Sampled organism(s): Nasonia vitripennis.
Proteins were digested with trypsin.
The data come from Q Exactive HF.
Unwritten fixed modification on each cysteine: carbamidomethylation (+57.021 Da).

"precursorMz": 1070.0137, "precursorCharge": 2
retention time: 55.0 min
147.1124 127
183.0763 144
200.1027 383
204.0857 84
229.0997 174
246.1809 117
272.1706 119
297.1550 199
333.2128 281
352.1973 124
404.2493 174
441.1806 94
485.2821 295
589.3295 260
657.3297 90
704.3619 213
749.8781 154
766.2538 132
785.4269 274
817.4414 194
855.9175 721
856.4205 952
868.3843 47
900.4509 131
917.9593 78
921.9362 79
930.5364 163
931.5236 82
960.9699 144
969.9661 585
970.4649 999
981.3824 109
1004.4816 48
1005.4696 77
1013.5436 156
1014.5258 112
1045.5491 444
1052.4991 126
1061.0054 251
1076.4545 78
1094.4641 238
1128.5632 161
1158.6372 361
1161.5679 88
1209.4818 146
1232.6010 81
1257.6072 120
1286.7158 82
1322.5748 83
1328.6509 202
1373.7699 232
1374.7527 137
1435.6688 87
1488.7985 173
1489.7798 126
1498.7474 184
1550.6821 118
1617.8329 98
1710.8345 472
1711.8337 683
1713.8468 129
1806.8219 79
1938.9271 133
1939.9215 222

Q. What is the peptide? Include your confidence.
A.
1. MSSSEEDSKIDLLDNAASVK (confidence 99%)

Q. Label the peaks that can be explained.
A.
1045.5491,y10
1158.6372,y11
333.2128,y3
589.3295,y6
1061.0054,parent-H2O++
1094.4641,b10
1373.7699,y13
704.3619,y7
817.4414,y8
404.2493,y4
1488.7985,y14
930.5364,y9
1209.4818,b11
960.9699,y18++
766.2538,b7
147.1124,y1
1550.6821,b14
246.1809,y2
981.3824,b9
1617.8329,y15
1435.6688,b13
1322.5748,b12
1286.7158,y12
1806.8219,b17
1076.4545,b10-H2O
1004.4816,y19++
868.3843,b16++
Further peaks fit a co-eluting peptide: AQPMPDGLAEDIDKGDVNPR, 2+, precursor 1069.51. Ions: b2 200.1027, y2 272.1706, b3 297.1550, y4 485.2821, y6 657.3297, y7 785.4269, y8 900.4509, y10 1128.5632, y11 1257.6072, y12 1328.6509, y14 1498.7474, y16 1710.8345, y18 1938.9271